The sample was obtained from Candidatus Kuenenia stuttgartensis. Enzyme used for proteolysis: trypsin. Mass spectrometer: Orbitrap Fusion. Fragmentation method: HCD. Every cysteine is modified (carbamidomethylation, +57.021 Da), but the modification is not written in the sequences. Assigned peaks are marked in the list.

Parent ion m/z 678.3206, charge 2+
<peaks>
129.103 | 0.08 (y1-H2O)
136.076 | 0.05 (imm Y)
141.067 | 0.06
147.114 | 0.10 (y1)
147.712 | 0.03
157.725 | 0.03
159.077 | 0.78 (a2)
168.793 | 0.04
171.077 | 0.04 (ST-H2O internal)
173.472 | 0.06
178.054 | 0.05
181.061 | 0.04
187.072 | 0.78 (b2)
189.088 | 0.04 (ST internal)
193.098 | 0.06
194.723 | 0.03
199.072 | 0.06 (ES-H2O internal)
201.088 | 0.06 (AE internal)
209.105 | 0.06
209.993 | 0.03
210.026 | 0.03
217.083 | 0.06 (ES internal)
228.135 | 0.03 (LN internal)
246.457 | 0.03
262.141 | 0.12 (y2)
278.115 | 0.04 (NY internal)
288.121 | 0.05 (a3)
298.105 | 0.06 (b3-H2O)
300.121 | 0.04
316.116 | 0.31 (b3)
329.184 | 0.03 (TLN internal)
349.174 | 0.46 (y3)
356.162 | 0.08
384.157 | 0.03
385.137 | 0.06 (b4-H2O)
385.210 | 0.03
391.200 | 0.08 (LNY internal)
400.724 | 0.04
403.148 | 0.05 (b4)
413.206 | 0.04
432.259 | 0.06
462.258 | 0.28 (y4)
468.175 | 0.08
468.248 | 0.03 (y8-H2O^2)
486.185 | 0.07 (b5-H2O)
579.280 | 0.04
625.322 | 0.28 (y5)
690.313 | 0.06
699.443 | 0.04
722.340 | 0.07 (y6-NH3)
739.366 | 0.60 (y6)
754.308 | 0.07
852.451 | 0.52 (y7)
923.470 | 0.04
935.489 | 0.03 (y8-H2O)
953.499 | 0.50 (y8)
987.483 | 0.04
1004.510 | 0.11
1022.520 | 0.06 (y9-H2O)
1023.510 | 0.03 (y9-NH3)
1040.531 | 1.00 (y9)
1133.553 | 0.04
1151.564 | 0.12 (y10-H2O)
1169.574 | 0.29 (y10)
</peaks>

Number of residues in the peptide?
The peptide is 12 residues long.

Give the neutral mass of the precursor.
1354.627 Da, calculated as (m/z − 1.00728) × 2.

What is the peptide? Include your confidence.
1) DAESTLNYLSDK: confident, 99%

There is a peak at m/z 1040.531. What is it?
The peak at m/z 1040.531 belongs to y9, i.e. the last 9 residues (STLNYLSDK), charge 1+.

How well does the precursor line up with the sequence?
Computed m/z 678.3199, giving +1.0 ppm error.